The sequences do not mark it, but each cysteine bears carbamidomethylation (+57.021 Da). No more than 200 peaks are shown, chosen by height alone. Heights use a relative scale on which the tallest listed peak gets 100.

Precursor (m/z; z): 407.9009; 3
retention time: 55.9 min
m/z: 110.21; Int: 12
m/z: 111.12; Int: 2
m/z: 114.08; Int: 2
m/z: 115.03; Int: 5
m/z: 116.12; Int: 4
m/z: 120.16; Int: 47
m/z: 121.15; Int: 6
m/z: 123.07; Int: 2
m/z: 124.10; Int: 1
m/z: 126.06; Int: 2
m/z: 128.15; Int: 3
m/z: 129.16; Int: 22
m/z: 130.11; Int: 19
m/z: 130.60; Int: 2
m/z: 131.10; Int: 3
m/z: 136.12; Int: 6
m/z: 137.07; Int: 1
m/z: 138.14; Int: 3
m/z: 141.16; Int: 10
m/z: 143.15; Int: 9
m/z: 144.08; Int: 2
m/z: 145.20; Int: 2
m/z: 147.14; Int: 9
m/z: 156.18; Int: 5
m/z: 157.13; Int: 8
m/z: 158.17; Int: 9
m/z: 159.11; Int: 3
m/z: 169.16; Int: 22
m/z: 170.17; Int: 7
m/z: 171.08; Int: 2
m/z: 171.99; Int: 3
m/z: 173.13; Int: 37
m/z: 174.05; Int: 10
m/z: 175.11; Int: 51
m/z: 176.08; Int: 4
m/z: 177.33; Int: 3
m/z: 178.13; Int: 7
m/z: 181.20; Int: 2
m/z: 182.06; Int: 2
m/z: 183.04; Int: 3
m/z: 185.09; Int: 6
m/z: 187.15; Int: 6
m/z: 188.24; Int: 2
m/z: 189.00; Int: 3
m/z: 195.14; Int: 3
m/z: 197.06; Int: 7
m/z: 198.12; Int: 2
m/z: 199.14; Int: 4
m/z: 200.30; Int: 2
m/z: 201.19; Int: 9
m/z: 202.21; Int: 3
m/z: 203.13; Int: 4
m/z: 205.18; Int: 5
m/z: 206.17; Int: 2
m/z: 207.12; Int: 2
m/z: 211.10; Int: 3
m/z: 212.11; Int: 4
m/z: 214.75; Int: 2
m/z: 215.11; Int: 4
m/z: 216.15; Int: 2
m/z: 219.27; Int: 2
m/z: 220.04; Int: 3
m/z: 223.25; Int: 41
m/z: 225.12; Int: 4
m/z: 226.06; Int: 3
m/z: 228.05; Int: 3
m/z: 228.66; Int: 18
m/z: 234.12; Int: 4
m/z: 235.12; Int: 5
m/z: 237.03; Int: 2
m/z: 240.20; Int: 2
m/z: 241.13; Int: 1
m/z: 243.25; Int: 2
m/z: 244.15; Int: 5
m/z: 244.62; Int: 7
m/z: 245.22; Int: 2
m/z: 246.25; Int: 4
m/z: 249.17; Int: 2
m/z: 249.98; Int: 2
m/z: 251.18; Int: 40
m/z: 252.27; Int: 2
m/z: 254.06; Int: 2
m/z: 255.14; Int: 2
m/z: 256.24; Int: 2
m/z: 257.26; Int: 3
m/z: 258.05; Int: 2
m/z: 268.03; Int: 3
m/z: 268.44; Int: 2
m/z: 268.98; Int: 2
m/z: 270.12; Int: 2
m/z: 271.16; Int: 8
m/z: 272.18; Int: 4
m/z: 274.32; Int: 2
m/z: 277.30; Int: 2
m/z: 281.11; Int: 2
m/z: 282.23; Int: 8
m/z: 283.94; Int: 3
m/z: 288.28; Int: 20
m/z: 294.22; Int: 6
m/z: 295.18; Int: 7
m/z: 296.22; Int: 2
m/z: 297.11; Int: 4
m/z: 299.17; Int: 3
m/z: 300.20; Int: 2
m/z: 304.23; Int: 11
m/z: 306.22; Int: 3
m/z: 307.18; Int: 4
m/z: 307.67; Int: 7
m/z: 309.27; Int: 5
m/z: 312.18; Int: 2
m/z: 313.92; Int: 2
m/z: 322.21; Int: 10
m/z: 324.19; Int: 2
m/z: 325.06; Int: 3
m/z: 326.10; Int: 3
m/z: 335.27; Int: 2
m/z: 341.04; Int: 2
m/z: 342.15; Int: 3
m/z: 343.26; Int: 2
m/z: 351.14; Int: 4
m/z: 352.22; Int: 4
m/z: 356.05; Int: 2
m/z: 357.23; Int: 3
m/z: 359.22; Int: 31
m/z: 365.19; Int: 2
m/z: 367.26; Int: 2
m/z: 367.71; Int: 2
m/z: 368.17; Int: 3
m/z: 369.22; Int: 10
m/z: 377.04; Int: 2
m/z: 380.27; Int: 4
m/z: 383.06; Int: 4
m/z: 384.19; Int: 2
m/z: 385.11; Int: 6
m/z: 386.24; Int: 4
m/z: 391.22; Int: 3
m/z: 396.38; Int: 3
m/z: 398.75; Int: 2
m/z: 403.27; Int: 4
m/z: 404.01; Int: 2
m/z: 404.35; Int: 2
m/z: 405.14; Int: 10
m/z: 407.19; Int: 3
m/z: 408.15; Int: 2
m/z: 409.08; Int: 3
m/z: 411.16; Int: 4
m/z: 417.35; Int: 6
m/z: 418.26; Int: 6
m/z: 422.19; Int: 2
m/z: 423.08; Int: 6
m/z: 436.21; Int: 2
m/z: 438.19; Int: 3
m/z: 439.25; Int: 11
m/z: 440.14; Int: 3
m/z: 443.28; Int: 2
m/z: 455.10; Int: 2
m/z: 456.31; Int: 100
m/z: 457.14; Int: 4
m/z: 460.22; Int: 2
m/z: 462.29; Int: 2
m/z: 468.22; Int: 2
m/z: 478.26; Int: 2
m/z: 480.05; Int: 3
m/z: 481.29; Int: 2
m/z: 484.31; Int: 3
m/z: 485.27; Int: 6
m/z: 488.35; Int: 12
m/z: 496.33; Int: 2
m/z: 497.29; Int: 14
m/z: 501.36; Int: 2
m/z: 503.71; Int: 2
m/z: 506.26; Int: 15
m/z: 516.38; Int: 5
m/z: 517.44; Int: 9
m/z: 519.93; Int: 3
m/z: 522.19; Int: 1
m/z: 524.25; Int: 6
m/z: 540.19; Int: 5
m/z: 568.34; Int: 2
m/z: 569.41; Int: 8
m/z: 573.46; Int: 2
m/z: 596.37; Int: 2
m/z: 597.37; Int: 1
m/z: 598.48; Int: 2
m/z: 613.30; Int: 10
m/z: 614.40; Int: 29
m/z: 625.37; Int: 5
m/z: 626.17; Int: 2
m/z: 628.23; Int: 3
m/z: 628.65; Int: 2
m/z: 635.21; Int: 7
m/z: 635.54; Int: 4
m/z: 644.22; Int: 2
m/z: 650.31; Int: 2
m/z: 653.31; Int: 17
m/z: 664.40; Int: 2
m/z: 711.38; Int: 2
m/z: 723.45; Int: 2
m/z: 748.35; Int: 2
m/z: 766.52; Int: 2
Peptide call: HIATTELPALR (0.99)
Error: -5.6 ppm
Bonds covered: 7 of 10
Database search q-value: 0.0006
Protein: BRK domain-containing protein (AB1Y20_013409, A0AB34IFQ7)
What each peak is:
* 175.11 = y1
* 223.25 = a2
* 228.66 = y4 2+
* 251.18 = b2
* 271.16 = y2-NH3
* 288.28 = y2
* 304.23 = b3-H2O
* 322.21 = b3
* 359.22 = y3
* 405.14 = b4-H2O
* 439.25 = y4-NH3
* 440.14 = y4-NH3 13C
* 456.31 = y4
* 457.14 = y4 13C
* 506.26 = b5-H2O
* 569.41 = y5
* 653.31 = b6

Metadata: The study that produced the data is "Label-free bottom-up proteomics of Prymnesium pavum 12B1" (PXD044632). The sample was obtained from Prymnesium parvum. Recorded for this sample: strain: 12B1; material: lyophilized cell pellet; extract: tryptic peptides (urea/SDS lysate). Enzyme used for proteolysis: trypsin. Peptides were fragmented with HCD and the spectra were recorded on Orbitrap Fusion. Expect fragment mass errors of up to 0.5 m/z.